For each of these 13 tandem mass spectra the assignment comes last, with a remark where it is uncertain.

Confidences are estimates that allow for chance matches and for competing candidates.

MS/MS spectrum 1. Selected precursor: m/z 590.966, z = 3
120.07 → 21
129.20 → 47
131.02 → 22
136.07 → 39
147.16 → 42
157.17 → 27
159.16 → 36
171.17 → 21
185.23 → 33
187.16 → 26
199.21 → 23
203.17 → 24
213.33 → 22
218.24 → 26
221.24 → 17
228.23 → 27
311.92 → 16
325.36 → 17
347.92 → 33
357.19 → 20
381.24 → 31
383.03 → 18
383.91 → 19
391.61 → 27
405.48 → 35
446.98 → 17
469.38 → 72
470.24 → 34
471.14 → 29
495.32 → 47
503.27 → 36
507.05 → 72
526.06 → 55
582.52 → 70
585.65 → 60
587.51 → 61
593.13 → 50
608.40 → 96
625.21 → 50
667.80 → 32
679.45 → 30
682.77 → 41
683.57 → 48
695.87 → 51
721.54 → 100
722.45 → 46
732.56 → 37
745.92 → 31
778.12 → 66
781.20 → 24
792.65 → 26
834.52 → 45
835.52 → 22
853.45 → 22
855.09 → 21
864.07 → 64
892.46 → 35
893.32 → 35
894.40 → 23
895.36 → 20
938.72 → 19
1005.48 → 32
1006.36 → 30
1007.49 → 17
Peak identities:
y6 721.54
y5 608.40
b7^2 469.38
b9^2 582.52
b8^2 526.06
b11^2 695.87
y1-H2O 129.20
y4 495.32
y6 13C 722.45
y7 834.52
y1 147.16
imm. Y 136.07
b5^2 347.92
y3 381.24
y2 218.24
y7 13C 835.52
b2 357.19
Sequences that fit:
1. C[+125.0477]KAEHDQLLLNYAK [fairly high]

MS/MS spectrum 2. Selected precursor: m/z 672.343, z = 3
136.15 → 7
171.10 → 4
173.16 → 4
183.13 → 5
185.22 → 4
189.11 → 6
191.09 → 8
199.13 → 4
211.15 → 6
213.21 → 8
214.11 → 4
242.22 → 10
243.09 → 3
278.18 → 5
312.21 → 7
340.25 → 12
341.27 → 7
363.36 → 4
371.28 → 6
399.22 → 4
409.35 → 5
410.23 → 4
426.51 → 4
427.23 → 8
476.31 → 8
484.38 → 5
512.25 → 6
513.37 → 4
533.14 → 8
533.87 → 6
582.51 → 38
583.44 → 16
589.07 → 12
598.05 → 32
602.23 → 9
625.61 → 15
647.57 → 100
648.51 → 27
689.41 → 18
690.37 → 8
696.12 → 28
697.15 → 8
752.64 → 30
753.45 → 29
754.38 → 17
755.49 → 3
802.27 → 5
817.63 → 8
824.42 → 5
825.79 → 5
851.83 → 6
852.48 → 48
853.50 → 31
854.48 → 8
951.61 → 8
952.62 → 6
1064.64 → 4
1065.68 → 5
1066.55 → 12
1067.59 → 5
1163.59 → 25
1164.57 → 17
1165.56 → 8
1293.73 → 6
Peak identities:
y17-H2O^3 647.57
y6 852.48
y9^2 or b12^2 582.51
y6 13C 853.50
y13^2 752.64
y9 1163.59
y5 689.41
y9 13C 1164.57
y8 1066.55
y4 602.23
b11^2 533.14
y5 13C 690.37
y7 951.61
y7^2 476.31
imm. Y 136.15
b5 512.25
y7 13C 952.62
y8 13C 1067.59
b11 1064.64
b4 399.22
Sequences that fit:
1. GFGHIGIAVPDVYSAC[+125.0477]KR [fairly high]

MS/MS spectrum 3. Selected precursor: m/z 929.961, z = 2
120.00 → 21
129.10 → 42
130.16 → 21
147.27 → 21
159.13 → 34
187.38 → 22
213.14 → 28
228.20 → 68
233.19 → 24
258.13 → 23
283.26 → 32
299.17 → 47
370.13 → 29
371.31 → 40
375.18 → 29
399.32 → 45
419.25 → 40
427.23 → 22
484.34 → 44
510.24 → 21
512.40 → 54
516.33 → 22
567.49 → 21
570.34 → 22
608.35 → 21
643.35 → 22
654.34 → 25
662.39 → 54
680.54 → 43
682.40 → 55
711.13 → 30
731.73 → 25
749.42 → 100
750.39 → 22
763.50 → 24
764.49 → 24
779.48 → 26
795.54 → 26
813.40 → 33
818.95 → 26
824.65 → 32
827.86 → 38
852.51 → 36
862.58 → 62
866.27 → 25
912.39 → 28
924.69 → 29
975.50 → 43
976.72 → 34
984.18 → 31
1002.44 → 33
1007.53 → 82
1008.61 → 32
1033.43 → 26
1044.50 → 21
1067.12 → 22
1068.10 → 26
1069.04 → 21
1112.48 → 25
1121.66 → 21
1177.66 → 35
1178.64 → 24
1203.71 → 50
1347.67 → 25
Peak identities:
y8 1007.53
b7 682.40
b5 512.40
b4 399.32
a5 484.34
y1-H2O 129.10
a4 371.31
y15^2 827.86
b9 852.51
y10 1177.66
y8 13C 1008.61
y2 375.18
y6 795.54
y15-H2O^2 818.95
y12 1347.67
y10 13C 1178.64
y4-NH3 516.33
y1 147.27
Sequences that fit:
1. GFGHIGIAVPDVYSAC[+125.0477]K [fairly high]

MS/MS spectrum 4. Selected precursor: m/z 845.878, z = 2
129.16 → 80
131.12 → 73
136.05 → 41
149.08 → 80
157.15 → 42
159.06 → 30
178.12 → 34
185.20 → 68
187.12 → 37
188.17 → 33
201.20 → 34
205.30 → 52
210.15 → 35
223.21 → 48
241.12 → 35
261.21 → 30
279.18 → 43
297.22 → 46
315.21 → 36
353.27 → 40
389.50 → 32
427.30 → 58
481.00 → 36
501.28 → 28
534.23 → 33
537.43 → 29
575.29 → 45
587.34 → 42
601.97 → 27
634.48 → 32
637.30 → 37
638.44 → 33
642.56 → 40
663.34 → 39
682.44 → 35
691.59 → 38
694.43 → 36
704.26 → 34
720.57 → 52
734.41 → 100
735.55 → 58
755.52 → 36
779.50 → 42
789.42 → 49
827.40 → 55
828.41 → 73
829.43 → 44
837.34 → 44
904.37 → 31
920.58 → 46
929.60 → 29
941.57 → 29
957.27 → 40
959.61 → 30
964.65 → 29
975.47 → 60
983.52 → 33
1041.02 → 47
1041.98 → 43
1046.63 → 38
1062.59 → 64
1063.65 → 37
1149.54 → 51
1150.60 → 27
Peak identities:
y6 734.41
y1-H2O 129.16
b2 185.20
y9 1062.59
y8 975.47
y6 13C 735.55
y10 1149.54
y13^2 789.42
y10^2 575.29
a2 157.15
y5 663.34
y9 13C 1063.65
y4 534.23
y10 13C 1150.60
Sequences that fit:
1. IAEC[+125.0477]SSQLAEEEEK [fairly high]

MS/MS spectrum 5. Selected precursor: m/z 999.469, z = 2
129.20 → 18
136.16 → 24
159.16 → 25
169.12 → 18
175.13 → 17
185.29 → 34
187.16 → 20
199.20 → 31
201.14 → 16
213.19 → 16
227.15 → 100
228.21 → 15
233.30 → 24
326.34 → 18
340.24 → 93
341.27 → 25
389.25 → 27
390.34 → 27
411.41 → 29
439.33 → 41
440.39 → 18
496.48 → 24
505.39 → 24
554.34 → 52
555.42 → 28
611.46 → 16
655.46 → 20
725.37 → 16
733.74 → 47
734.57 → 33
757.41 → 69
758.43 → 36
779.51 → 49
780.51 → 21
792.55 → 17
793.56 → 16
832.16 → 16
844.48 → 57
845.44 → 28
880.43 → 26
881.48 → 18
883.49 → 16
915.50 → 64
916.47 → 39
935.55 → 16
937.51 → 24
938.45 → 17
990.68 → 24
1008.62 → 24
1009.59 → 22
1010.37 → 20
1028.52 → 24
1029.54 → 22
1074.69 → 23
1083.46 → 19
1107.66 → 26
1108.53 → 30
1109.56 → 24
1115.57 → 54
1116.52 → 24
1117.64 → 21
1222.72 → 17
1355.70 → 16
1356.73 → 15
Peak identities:
b2 227.15
b3 340.24
y6 757.41
y8 915.50
y7 844.48
y10 1115.57
b5 554.34
b4 439.33
y8 13C 916.47
y6 13C 758.43
a2 199.20
y7 13C 845.44
precursor-H2O^2 990.68
y9 1028.52
y10 13C 1116.52
b6 655.46
b9 1083.46
y1 175.13
b7 883.49
Sequences that fit:
1. PEIVDTC[+125.0477]SLASPASVC[+125.0477]R [fairly high]

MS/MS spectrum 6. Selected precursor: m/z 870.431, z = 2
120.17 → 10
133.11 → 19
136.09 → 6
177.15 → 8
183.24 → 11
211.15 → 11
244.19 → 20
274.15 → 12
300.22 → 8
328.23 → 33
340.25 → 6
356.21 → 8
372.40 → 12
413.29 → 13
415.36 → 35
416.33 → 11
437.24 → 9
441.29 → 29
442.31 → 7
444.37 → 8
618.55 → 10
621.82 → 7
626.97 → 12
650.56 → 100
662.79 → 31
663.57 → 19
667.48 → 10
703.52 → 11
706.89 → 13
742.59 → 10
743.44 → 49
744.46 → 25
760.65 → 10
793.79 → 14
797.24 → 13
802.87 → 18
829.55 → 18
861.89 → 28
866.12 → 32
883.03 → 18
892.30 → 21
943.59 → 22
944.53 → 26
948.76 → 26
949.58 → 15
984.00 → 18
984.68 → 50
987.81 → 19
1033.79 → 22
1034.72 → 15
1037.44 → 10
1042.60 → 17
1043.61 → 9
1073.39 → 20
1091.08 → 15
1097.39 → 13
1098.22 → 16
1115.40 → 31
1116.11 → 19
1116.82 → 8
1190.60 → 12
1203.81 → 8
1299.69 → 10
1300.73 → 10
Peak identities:
y12^2 650.56
y8^2 415.36
b2 328.23
b3 441.29
y9 944.53
y2 244.19
y8 829.55
y13^2 706.89
a3 413.29
y3 372.40
y6-H2O or b5 667.48
b9-H2O 1037.44
y12 1299.69
y12 13C 1300.73
y7 742.59
a2 300.22
b3 13C 442.31
Sequences that fit:
1. C[+125.0477]VLPEEDSGELAKPK [fairly high]

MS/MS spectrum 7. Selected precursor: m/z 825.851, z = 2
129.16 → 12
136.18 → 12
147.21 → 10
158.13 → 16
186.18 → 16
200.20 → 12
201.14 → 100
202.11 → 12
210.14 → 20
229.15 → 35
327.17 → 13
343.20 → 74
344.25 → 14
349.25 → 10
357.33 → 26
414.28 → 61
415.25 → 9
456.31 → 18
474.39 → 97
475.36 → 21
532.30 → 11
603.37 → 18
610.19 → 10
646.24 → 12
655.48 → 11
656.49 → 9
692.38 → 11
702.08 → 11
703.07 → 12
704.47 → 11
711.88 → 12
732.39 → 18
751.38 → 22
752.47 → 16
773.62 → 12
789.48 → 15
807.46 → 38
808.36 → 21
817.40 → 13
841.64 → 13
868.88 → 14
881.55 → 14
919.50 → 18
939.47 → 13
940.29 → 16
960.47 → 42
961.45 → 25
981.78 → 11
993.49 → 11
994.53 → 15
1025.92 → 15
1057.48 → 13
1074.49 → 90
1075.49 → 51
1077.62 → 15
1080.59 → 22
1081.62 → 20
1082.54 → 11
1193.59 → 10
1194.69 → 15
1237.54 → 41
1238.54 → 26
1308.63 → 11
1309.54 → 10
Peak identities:
a2 201.14
y4 474.39
y8 1074.49
b3 343.20
b4 414.28
y8 13C 1075.49
y7 960.47
y9 1237.54
b2 229.15
y9 13C 1238.54
y7 13C 961.45
y4 13C 475.36
y4-H2O 456.31
y6 732.39
y5 603.37
b7 919.50
y8-NH3 1057.48
imm. Y 136.18
y1-H2O 129.16
y11^2 711.88
y10 1308.63
y1 147.21
y10 13C 1309.54
b4 13C 415.25
Sequences that fit:
1. DINAYNC[+125.0477]EEPTEK [fairly high]

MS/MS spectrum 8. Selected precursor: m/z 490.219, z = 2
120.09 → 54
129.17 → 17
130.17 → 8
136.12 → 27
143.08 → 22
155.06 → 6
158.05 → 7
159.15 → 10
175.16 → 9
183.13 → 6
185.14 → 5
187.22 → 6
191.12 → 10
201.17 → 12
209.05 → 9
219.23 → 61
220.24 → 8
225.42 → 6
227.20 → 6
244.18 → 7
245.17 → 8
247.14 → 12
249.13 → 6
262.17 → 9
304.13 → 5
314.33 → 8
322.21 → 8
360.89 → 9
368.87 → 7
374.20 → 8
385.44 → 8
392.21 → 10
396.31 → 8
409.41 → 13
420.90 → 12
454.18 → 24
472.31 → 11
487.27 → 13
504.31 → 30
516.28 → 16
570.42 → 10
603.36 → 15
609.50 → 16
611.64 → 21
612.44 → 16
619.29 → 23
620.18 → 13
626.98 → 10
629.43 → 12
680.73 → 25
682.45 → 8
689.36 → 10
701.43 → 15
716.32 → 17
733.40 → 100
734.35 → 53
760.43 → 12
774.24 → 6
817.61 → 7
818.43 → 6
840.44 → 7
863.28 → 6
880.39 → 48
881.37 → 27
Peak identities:
y5 733.40
a2 219.23
imm. F 120.09
y5 13C 734.35
y6 880.39
y3 504.31
y6 13C 881.37
y4 619.29
y5-NH3 716.32
y3-NH3 487.27
b2 247.14
y1 175.16
y1-NH3 158.05
y6-NH3 863.28
Sequences that fit:
1. VFNDTC[+125.0477]R [fairly high]

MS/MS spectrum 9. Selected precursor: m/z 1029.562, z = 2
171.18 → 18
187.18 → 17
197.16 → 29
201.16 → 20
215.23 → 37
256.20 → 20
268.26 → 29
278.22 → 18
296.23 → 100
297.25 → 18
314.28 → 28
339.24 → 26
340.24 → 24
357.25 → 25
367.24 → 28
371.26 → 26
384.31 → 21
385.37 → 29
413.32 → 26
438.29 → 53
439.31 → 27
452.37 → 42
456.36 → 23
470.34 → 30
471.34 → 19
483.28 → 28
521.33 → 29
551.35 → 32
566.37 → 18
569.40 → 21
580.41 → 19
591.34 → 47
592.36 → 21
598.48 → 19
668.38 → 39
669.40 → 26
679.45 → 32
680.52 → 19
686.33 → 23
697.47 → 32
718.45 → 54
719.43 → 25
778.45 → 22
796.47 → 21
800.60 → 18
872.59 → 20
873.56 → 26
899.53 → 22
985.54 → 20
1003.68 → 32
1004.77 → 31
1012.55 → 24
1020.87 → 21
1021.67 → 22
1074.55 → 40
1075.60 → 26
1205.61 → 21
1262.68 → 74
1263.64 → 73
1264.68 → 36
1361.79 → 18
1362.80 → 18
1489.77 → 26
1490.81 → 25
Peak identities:
b3-H2O 296.23
y11 1262.68
y11 13C 1263.64
y5 591.34
b5-H2O 452.37
y9 1074.55
b2 215.23
y8 1003.68
b8-H2O 679.45
b8 697.47
b6-H2O 551.35
b5 470.34
b2-H2O 197.16
a4 385.37
b3 314.28
y9 13C 1075.60
y14 1489.77
b4 413.32
y14 13C 1490.81
b9-H2O 778.45
b9 796.47
precursor-H2O^2 1020.87
y10 1205.61
y5 13C 592.36
b6 569.40
y8-H2O 985.54
a7 598.48
y12 13C 1362.80
y2 278.22
y12 1361.79
a2 187.18
Sequences that fit:
1. ITVVGVGAVGMAC[+125.0477]AISILMK [fairly high]

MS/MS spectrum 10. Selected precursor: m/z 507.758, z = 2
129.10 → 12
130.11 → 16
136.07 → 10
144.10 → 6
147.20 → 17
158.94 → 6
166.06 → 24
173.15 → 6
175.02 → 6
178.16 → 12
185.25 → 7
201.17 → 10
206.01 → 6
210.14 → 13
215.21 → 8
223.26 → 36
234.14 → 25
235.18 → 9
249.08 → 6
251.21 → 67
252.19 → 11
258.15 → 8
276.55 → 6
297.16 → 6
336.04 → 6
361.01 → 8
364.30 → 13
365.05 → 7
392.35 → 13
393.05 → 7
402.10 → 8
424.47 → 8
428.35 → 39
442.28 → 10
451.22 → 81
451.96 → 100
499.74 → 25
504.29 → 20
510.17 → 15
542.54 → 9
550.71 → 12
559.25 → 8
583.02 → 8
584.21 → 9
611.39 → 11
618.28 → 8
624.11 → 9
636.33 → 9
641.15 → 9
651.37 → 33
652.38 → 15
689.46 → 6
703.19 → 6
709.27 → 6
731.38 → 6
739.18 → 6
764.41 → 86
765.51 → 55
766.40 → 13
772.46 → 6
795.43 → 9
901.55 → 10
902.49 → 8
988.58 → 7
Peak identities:
y5 764.41
y6^2 451.22
b2 251.21
y5 13C 765.51
a2 223.26
y4 651.37
y3 504.29
y1 147.20
y1-NH3 130.11
y4 13C 652.38
b3 364.30
y1-H2O 129.10
y6 901.55
y2-H2O 258.15
Sequences that fit:
1. LHLFC[+125.0477]EK [fairly high]

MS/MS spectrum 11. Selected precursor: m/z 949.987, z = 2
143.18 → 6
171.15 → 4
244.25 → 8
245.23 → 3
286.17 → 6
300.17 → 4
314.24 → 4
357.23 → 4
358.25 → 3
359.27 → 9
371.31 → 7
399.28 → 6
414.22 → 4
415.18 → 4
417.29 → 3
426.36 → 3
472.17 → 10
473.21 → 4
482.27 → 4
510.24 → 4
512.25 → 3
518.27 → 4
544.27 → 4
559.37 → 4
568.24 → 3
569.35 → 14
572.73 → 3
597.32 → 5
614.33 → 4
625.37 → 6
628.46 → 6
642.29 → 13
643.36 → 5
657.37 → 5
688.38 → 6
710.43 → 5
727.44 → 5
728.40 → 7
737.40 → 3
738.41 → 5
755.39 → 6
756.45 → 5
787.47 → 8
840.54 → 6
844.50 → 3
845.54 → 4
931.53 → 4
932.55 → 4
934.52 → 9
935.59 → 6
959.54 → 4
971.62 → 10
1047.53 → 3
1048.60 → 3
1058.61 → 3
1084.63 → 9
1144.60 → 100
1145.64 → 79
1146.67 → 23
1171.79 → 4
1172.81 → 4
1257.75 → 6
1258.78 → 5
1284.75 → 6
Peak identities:
y10 1144.60
y10 13C 1145.64
b5 642.29
a9 1084.63
y8 934.52
y7 787.47
y3-H2O 399.28
b6 755.39
y8 13C 935.59
y6 688.38
y11 1257.75
b5-NH3 625.37
a2 143.18
a6 727.44
b5 13C 643.36
b6-NH3 738.41
y11 13C 1258.78
y5 559.37
b2 171.15
a5 614.33
b4 414.22
b6-H2O 737.40
y9 1047.53
y3 417.29
Sequences that fit:
1. GIDQC[+125.0477]IPLFVEAALER [fairly high]

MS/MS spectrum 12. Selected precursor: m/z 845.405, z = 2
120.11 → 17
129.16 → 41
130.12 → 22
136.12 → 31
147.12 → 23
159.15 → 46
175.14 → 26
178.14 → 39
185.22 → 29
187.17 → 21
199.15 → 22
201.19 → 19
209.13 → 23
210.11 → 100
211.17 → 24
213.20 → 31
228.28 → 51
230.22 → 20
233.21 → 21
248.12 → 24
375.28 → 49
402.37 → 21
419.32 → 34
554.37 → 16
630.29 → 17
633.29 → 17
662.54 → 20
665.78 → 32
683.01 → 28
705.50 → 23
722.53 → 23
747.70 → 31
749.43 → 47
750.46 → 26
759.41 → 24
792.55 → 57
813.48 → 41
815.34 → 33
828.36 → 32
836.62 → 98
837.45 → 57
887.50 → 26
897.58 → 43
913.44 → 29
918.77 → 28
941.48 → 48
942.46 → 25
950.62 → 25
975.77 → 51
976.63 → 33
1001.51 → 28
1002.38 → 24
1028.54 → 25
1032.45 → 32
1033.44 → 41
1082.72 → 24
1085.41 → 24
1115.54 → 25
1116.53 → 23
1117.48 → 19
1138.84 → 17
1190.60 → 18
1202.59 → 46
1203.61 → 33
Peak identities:
b2-H2O 210.11
precursor-H2O^2 836.62
b2 228.28
b3 375.28
y9 1202.59
y9 13C 1203.61
b8-H2O 913.44
y7 1001.51
y1 175.14
y6 887.50
y8 1115.54
y5 759.41
y3 402.37
imm. F 120.11
Sequences that fit:
1. INFLSNNQC[+125.0477]ENIR [fairly high]

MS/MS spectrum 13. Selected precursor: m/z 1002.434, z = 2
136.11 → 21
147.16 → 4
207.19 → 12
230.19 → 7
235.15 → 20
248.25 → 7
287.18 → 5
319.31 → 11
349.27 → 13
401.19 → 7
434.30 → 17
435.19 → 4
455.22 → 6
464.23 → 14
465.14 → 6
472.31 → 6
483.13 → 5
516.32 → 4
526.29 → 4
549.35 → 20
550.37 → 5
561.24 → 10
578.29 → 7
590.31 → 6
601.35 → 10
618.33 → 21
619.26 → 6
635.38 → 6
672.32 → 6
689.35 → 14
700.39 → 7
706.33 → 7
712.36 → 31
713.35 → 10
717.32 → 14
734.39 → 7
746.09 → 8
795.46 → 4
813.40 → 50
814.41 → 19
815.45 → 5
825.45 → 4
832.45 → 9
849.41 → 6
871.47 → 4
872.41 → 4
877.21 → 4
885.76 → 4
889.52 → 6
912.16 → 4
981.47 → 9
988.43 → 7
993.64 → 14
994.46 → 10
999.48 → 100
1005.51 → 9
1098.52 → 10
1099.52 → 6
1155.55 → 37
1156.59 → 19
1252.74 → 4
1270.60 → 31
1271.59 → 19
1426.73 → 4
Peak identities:
y8 999.48
imm. Y 136.11
y4 464.23
precursor-H2O^2 993.64
y3 349.27
y8-H2O 981.47
b9 1005.51
b7-H2O 734.39
b9-NH3 988.43
y4 13C 465.14
y1 147.16
y10 1252.74
Sequences that fit:
1. LGMDYDGRPHC[+125.0477]GLDDSK [low]

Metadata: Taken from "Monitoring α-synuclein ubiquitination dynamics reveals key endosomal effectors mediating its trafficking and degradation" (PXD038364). This sample is of Homo sapiens origin. Cleaved with trypsin. Fragments were measured at unit resolution, so match them within 0.5 m/z.